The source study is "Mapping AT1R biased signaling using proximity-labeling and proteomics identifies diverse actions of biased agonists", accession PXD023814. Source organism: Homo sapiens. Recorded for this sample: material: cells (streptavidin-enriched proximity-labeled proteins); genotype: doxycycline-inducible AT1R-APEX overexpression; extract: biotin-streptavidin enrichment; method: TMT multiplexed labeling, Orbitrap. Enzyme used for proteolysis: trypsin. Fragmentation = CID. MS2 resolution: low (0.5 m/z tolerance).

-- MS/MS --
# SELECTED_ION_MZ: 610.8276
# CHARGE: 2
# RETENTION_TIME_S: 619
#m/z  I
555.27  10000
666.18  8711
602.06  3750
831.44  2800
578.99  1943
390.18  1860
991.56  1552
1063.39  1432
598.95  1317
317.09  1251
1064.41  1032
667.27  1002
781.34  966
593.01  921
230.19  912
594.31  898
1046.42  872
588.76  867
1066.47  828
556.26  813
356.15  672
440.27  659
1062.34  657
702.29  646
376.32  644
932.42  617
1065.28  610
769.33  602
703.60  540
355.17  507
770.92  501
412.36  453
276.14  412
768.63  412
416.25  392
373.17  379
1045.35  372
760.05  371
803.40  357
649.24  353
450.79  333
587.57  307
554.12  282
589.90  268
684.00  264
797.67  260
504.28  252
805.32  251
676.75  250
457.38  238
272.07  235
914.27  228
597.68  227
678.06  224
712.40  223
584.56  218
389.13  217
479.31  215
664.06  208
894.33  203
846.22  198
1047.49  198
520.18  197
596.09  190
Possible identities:
* [TMT6plex]-PIDFETNR (good, 95%)
PTMs: a TMT 6/10/11-plex tag on the N-terminus
Chemical formula: C51[13C]4H86N13[15N]O17
Precursor mass error: +0.5 ppm
Bonds covered: 7 of 7
Measured neutral mass: 1219.641 Da
Residues whose order the peaks leave open: none
Labelled peaks: 272.07 is y2-NH3; 373.17 is y3-NH3; 390.18 is y3; 412.36 is a2; 440.27 is b2; 555.27 is b3; 556.26 is b3 iso1; 602.06 is p-H2O++; 649.24 is y5-NH3; 666.18 is y5; 667.27 is y5 iso1; 702.29 is b4; 781.34 is y6; 803.40 is a5; 831.44 is b5; 894.33 is y7; 932.42 is b6; 1046.42 is b7; 1047.49 is b7 iso1